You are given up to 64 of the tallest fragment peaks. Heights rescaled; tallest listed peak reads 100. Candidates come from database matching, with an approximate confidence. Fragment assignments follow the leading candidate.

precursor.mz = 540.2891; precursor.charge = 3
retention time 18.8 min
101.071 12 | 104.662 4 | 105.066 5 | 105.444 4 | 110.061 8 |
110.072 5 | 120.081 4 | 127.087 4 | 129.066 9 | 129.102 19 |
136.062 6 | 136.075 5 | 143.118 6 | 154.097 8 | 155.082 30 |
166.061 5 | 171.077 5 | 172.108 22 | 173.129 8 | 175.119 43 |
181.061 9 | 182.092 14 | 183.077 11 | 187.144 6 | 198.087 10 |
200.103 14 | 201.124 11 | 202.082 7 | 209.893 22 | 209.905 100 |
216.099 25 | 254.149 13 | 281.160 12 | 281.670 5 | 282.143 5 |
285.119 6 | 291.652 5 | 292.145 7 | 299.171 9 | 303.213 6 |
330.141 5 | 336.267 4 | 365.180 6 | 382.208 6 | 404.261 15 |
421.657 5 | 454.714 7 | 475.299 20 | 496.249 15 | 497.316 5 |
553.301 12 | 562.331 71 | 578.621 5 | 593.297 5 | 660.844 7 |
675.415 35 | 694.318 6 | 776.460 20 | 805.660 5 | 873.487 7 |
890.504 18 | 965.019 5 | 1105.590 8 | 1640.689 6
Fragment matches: y1 175.12, y2 303.21, y3 404.26, y4 475.30, y5 562.33, y5(2+) 281.67, y6 675.42, y7 776.46, y8 890.50, y10 1105.59, y10(2+) 553.30, y12(2+) 660.84, b2 200.10, b3 299.17, y8-NH3 873.49, b2-H2O 182.09, b2-NH3 183.08, b3-H2O 281.16, b3-NH3 282.14, b4-H2O 382.21, b5-H2O 496.25, a1 101.07, a2 172.11, internal-VT-CO 173.13, internal-TN-H2O 198.09, internal-VT 201.12, internal-NS 202.08, internal-TN 216.10, internal-NSQ 330.14
Match: QAVTNSQNTLSATKR [0.99]
Calculated monoisotopic mass: 1617.8434 Da
Error: +1.2 ppm
Intensity explained: 56%
Cleavages seen: 11 of 14
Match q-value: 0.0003
Neutral mass: 1617.845 Da

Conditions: Taxonomy: Macrostomum lignano. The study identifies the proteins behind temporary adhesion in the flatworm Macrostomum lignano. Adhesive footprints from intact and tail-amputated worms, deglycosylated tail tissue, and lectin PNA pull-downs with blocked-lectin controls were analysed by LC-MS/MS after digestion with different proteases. The sample: strain: DV1. Peptides were produced with trypsin as the protease. Measured on Q Exactive (HCD).